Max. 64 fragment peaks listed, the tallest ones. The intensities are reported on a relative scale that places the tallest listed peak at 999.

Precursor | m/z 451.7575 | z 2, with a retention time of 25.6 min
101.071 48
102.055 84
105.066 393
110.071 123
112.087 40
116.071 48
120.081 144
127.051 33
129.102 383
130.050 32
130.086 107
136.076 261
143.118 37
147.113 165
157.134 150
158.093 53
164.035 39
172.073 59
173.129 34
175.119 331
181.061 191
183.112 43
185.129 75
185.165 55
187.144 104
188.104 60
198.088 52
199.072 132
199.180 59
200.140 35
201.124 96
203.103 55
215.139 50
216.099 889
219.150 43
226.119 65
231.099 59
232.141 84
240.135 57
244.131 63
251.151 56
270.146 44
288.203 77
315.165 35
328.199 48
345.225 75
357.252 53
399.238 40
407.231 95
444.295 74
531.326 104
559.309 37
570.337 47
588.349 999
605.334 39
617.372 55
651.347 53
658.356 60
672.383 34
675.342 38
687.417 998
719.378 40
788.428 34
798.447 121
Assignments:
175.12: y1
232.14: y2
345.23: y3
444.30: y4
531.33: y5
588.35: y6
687.42: y7
216.10: b2
315.17: b3
158.09: y1-NH3
328.20: y3-NH3
570.34: y6-H2O
798.45: y8-NH3
399.24: y8-H2O^2+
198.09: b2-H2O
199.07: b2-NH3
188.10: a2
226.12: int VGS-H2O
244.13: int VGS
101.07: imm. Q
112.09: imm. R-NH3
Assignment: SQVGSVIGR
How sure: 0.99
Modifications: none | Calculated mass: 901.4981 Da | Share of listed intensity explained: 54% | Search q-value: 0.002 | Measured neutral mass: 901.500 Da | Residues the ladder does not order: S1-Q2

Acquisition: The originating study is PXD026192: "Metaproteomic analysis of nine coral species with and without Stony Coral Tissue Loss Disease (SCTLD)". Conditions of this sample: organism: Pseudodiploria clivosa; material: coral nubbin (tissue with skeleton). Enzyme: trypsin. The instrument in this experiment was Orbitrap Fusion Lumos.